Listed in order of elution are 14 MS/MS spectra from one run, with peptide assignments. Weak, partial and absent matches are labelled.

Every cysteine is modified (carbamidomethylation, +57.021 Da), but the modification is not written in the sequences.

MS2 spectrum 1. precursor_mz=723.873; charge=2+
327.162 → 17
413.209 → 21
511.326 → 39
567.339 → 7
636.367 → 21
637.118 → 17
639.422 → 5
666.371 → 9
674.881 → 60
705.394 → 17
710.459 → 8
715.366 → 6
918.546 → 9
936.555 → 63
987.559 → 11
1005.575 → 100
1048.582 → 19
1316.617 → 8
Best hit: TNKS[Phospho]PEAKPLPGK
ID confidence: secure
Modifications: phosphorylation on S4 | Chemical formula: C60H104N17O22P | Protein's organism: Homo sapiens
Ion assignments: b3-NH3 at 327.16, b4-H3PO4 at 413.21, y5 at 511.33, y11-H3PO4²⁺ at 567.34, y6 at 639.42, precursor-H3PO4²⁺ at 674.88, y7 at 710.46, precursor-NH3²⁺ at 715.37, y9-H2O at 918.55, y9 at 936.56, y10-H3PO4 at 1005.58, b10-H3PO4 at 1048.58

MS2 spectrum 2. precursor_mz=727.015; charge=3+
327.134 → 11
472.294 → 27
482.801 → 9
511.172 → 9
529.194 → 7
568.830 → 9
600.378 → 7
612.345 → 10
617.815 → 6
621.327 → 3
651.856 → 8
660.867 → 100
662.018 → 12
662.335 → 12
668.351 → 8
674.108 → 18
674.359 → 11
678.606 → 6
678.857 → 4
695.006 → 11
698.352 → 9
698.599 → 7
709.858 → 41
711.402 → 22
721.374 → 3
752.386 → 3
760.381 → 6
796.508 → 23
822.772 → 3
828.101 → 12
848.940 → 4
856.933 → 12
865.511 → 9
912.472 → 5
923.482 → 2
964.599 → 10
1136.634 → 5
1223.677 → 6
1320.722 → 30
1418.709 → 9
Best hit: EQSSDLTPSGDVS[Phospho]PVKPLSR
ID confidence: secure
Modifications: phosphorylation on S13 | Chemical formula: C88H148N25O37P | Protein's organism: Homo sapiens
Ion assignments: b3-H2O at 327.13, y4 at 472.29, y9-H3PO4²⁺ at 482.80, b5-H2O at 529.19, y11-H3PO4²⁺ at 568.83, y5 at 600.38, y12-H3PO4²⁺ at 612.35, y11²⁺ at 617.82, y13-H3PO4²⁺ at 660.87, y13²⁺ at 709.86, y14²⁺ at 760.38, y7 at 796.51, y18-H3PO4²⁺ at 912.47, y9-H3PO4 at 964.60, y12-H3PO4 at 1223.68, y13-H3PO4 at 1320.72, y13 at 1418.71

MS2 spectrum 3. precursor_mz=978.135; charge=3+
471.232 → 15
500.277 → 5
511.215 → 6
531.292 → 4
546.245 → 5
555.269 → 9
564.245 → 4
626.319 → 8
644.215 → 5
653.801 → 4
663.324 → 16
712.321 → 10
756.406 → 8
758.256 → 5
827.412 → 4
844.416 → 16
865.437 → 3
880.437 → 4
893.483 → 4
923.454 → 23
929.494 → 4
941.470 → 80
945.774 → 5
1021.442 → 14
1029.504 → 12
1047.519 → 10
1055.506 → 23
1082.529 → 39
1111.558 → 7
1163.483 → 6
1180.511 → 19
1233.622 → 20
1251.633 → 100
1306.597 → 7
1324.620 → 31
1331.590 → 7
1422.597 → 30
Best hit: HGGS[Phospho]PQPLATTPLSQEPVNPPSEASPTR
ID confidence: uncertain
Alternative assignments: HGGSPQPLATTPLS[Phospho]QEPVNPPSEASPTR, outside chance
Protein's organism: Homo sapiens
Ion assignments, assuming the first: y9²⁺ at 471.23, y5 at 531.29, b6-H3PO4 at 546.25, b11²⁺ at 564.25, y12²⁺ at 626.32, b6 at 644.22, b9-H3PO4 at 827.41, y8 at 844.42, y9-H2O at 923.45, y9 at 941.47, b11-H3PO4 at 1029.50, y10 at 1055.51, y12-H2O at 1233.62, y12 at 1251.63

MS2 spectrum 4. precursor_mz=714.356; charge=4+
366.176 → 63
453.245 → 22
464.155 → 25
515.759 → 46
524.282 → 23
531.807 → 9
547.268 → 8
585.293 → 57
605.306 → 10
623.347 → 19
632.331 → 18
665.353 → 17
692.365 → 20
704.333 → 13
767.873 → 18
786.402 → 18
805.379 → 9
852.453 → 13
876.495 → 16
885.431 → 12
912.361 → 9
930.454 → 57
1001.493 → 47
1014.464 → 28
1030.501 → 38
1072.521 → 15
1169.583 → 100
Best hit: LAS[Phospho]VPAGGAVAVSAAPGSAAPAAGSAPAAAEEK
ID confidence: outside chance
Alternative assignments: LASVPAGGAVAVSAAPGS[Phospho]AAPAAGSAPAAAEEK, outside chance; LASVPAGGAVAVS[Phospho]AAPGSAAPAAGSAPAAAEEK, outside chance
Ion assignments, assuming the first: internal PAGGAV at 453.25, y5 at 547.27, y13²⁺ at 585.29, y18-H2O²⁺ at 767.87, y8 at 786.40, b11-H3PO4 at 876.50, b10-H2O at 885.43, y10 at 930.45, y11 at 1001.49, y12 at 1072.52, y13 at 1169.58

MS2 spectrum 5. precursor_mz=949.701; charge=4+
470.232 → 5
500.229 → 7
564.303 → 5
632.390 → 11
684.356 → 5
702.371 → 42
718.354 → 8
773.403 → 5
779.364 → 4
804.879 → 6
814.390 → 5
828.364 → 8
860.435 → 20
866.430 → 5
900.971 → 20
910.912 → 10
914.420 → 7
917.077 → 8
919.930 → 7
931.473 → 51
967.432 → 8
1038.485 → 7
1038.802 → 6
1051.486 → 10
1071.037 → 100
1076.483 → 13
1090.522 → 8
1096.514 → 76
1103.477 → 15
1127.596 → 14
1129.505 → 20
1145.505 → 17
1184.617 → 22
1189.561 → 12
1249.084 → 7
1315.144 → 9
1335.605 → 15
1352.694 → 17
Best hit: VEAIPNCKSEEETS[Phospho]PLVTHQNPAGPVASAPELESK
ID confidence: uncertain
Alternative assignments: VEAIPNCKS[Phospho]EEETSPLVTHQNPAGPVASAPELESK, outside chance; VEAIPNCKSEEET[Phospho]SPLVTHQNPAGPVASAPELESK, outside chance
Ion assignments, assuming the first: internal PNCK at 500.23, y11²⁺ at 564.30, y6-H2O at 684.36, y6 at 702.37, y7 at 773.40, y8 at 860.44, y17²⁺ at 866.43, y9 at 931.47, y11 at 1127.60, y12 at 1184.62, y14 at 1352.69

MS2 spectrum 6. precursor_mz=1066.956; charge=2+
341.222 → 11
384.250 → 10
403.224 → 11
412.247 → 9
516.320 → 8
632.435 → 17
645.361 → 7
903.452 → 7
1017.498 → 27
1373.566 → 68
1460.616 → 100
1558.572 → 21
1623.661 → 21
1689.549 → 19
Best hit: GLVAAYSGDS[Phospho]DNEEELVER
ID confidence: favoured
Alternative assignments: GLVAAYS[Phospho]GDSDNEEELVER, outside chance
Protein's organism: Homo sapiens
Ion assignments, assuming the first: b4 at 341.22, y3 at 403.22, b5 at 412.25, y4 at 516.32, y5 at 645.36, y7 at 903.45, y8 at 1017.50, y12-H3PO4 at 1373.57, y13-H3PO4 at 1460.62, y13 at 1558.57, y14-H3PO4 at 1623.66

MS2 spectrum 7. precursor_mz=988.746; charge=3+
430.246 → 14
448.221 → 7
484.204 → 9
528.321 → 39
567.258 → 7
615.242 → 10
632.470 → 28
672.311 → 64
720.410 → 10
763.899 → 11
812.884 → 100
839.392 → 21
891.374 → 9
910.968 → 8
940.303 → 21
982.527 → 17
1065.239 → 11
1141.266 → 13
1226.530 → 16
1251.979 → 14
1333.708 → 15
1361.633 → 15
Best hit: MAESPCS[Phospho]PSGQQPPSPPS[Phospho]PDELPANVK
ID confidence: outside chance
Alternative assignments: MAES[Phospho]PCSPSGQQPPSPPS[Phospho]PDELPANVK, outside chance
Ion assignments, assuming the first: y5 at 528.32, y12²⁺ at 672.31, y15-H3PO4²⁺ at 763.90, y15²⁺ at 812.88, b8 at 940.30, y9 at 982.53

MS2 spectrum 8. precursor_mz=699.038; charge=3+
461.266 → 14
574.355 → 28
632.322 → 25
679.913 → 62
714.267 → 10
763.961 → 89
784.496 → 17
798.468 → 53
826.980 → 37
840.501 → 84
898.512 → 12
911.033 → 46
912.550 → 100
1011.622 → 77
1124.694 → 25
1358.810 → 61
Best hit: SAAATS[Phospho]PAPHLVAGPLLGTVGK
ID confidence: probable
Modifications: phosphorylation on S6 | Chemical formula: C90H152N25O30P | Protein's organism: Homo sapiens
Ion assignments: y5 at 461.27, y6 at 574.36, y14²⁺ at 679.91, y16²⁺ at 763.96, y8 at 784.50, y17-H3PO4²⁺ at 798.47, y10 at 912.55, y11 at 1011.62, y12 at 1124.69, y14 at 1358.81

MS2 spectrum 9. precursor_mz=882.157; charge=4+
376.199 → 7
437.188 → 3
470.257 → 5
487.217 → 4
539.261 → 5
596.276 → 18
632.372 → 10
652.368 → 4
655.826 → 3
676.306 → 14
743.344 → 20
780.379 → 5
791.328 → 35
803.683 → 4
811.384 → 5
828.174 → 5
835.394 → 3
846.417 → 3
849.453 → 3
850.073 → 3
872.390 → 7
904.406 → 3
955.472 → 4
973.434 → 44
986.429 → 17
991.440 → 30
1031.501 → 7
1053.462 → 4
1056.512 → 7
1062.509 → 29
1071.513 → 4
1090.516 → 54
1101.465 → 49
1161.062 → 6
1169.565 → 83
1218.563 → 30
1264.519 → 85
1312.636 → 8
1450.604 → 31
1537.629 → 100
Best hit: REDFQDISVPVQEDELSKVEESSEIS[Phospho]PEPK
ID confidence: probable
Modifications: phosphorylation on S26 | Chemical formula: C147H234N37O61P | Protein's organism: Homo sapiens
Ion assignments: y4 at 470.26, b8-H2O²⁺ at 487.22, y6-H3PO4 at 652.37, b5 at 676.31, b6 at 791.33, b7 at 904.41, y9-H3PO4 at 955.47, b8-H2O at 973.43, b8 at 991.44, y9 at 1053.46, y19-H3PO4²⁺ at 1071.51, b9 at 1090.52, b10-H2O at 1169.57, y21²⁺ at 1218.56, y12-H3PO4 at 1312.64

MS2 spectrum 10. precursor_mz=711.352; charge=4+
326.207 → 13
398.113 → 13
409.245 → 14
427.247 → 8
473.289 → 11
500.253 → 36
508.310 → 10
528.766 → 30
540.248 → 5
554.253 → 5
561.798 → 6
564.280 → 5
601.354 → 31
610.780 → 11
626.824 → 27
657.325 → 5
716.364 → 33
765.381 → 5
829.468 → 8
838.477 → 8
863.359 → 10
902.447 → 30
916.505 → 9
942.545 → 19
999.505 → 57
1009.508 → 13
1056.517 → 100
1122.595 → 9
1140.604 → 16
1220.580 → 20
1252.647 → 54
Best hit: [Acetyl]-ALVTVSRS[Phospho]PPGSGASTPVGPWDQAVQR
ID confidence: favoured
Alternative assignments: [Acetyl]-ALVTVS[Phospho]RSPPGSGASTPVGPWDQAVQR, outside chance; [Acetyl]-ALVT[Phospho]VSRSPPGSGASTPVGPWDQAVQR, outside chance
Protein's organism: Homo sapiens
Ion assignments, assuming the first: b3 at 326.21, b4-H2O at 409.25, b4 at 427.25, y4 at 473.29, y8²⁺ at 500.25, b5-H2O at 508.31, y9²⁺ at 528.77, y11²⁺ at 626.82, b13-H2O²⁺ at 657.33, y6 at 716.36, b8-H3PO4 at 838.48, y7 at 902.45, y8 at 999.51, y9 at 1056.52, y11 at 1252.65

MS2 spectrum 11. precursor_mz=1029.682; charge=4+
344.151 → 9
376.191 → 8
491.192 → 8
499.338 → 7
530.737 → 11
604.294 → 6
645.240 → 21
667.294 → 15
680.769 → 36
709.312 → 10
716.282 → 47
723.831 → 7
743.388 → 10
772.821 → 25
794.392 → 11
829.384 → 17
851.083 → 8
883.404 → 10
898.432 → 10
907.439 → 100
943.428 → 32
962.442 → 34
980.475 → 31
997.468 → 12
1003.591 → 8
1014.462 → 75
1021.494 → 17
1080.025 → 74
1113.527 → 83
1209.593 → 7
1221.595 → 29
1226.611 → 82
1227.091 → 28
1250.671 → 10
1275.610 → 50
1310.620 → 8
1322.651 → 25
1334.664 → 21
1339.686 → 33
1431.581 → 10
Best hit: IFDEVMGCFSDS[Phospho]PPQS[Phospho]PTFPEAGHTSLYDEDKVPR
ID confidence: favoured
Alternative assignments: IFDEVMGCFS[Phospho]DSPPQS[Phospho]PTFPEAGHTSLYDEDKVPR, outside chance
Protein's organism: Homo sapiens
Ion assignments, assuming the first: b3 at 376.19, y4 at 499.34, b5 at 604.29, y14²⁺ at 794.39, y23³⁺ at 883.40, y16-H2O²⁺ at 898.43, y16²⁺ at 907.44, y8 at 1021.49, y19²⁺ at 1080.03, y10 at 1221.60, y22-H3PO4²⁺ at 1227.09, y23-H3PO4²⁺ at 1275.61, y11 at 1322.65

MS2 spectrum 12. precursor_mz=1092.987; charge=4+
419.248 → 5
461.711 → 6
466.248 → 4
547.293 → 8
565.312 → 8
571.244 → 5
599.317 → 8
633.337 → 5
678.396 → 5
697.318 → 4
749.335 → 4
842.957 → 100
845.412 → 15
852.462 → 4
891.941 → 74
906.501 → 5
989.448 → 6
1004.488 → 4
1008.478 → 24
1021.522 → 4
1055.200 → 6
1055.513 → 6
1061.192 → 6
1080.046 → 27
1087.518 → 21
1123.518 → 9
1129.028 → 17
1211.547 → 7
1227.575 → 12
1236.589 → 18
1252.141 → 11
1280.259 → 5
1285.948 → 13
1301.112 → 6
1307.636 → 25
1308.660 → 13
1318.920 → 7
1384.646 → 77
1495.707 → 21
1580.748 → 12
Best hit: SAEEPGALDGGEPHGVPAFPDEVQS[Phospho]EHELALDYPDVDIMR
ID confidence: uncertain
Ion assignments: y3 at 419.25, b6 at 571.24, y5 at 633.34, y7 at 845.41, y8 at 1008.48, y9 at 1123.52, y10 at 1236.59, y11 at 1307.64, y24-H3PO4²⁺ at 1384.65

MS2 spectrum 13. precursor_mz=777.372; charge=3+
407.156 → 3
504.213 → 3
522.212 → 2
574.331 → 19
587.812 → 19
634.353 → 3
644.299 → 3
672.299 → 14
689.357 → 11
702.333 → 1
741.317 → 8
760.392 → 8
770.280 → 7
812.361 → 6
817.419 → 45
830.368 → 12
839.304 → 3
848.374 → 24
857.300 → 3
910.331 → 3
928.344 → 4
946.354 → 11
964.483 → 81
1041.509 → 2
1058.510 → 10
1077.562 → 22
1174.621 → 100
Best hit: EPES[Phospho]PPASAPIPLFGADTIGQR
ID confidence: probable
Modifications: phosphorylation on S4 | Chemical formula: C100H157N26O36P | Protein's organism: Homo sapiens
Ion assignments: b5-H3PO4 at 522.21, y5 at 574.33, y11²⁺ at 587.81, y6 at 689.36, y7 at 760.39, b7-H2O at 770.28, y8 at 817.42, b9-H3PO4 at 848.37, b8-H2O at 857.30, b9-H2O at 928.34, b9 at 946.35, y9 at 964.48, b11-H3PO4 at 1058.51, y10 at 1077.56, y11 at 1174.62

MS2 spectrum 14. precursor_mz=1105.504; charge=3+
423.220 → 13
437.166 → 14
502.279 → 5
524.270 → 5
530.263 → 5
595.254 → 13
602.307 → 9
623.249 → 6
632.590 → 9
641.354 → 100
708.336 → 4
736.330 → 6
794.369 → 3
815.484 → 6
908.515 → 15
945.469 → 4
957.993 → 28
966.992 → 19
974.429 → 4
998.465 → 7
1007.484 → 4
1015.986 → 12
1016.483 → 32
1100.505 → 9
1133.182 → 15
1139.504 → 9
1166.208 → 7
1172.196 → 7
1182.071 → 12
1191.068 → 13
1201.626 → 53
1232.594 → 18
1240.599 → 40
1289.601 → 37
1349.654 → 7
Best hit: SSFDWLTGSSTDPLVDHTS[Phospho]PSSDSLLFAHK
ID confidence: favoured
Alternative assignments: SSFDWLTGSSTDPLVDHT[Phospho]SPSSDSLLFAHK, outside chance
Protein's organism: Homo sapiens
Ion assignments, assuming the first: b4 at 437.17, y4 at 502.28, a5 at 595.25, b5 at 623.25, a6 at 708.34, b6 at 736.33, y7 at 815.48, y18-H3PO4²⁺ at 966.99, y27³⁺ at 998.47, y18²⁺ at 1015.99, b21-H3PO4²⁺ at 1100.51, y11 at 1201.63

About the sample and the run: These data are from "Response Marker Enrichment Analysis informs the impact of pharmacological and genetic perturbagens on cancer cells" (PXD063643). In terms of species, the sample is from Homo sapiens. This study builds and validates an enrichment method, Response Marker Enrichment Analysis, for inferring the effects of drugs on cancer cells from proteomics data. In this phosphoproteomics set, three acute myeloid leukaemia cell lines (P31/FUJ, MV4-11, HL-60) were treated with cytarabine for 2, 6 or 24 hours or left as controls, in triplicate, to build compound activity marker signatures. The sample: strain: MV4-11; material: acute myeloid leukaemia cell line cells; health: acute myeloid leukaemia; treatment: cytarabine; dose: 2 µM; time: 2 h; extract: phosphopeptide enrichment (TiO2). The digesting enzyme was trypsin. Spectra were acquired on Q Exactive.